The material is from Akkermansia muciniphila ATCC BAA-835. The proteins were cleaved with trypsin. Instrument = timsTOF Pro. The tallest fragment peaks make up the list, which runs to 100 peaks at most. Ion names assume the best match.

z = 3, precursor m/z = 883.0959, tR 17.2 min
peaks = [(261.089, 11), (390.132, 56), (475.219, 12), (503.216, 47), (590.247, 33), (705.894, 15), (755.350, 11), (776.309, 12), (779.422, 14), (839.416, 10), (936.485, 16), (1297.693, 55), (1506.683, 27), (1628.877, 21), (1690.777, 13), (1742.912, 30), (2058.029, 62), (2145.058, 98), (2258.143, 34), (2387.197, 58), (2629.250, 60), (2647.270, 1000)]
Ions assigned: 1297.693 is y14; 705.894 is y15²⁺ +I; 779.422 is y16²⁺ +F; 1628.877 is y17 +A; 1742.912 is y18 +N; 936.485 is y19²⁺ +E; 2058.029 is y21 +GE; 2145.058 is y22 +S; 2258.143 is y23 +L; 2387.197 is y24 +E; 839.416 is y25³⁺ +E; 261.089 is b2 +ME; 390.132 is b3 +E; 503.216 is b4 +L; 590.247 is b5 +S; 776.309 is b7 +GE; 1506.683 is b13; 1690.777 is b15 +PS; 475.219 is a4; 2647.270 is prec
Suggested sequence: MEELSGEENAFIRPSPSGGSLGGVAR (fairly confident, 90%)
Formula: C111H179N33O40S | Calculated monoisotopic mass: 2646.2708 Da | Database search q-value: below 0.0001 | Precursor neutral mass: 2646.266 Da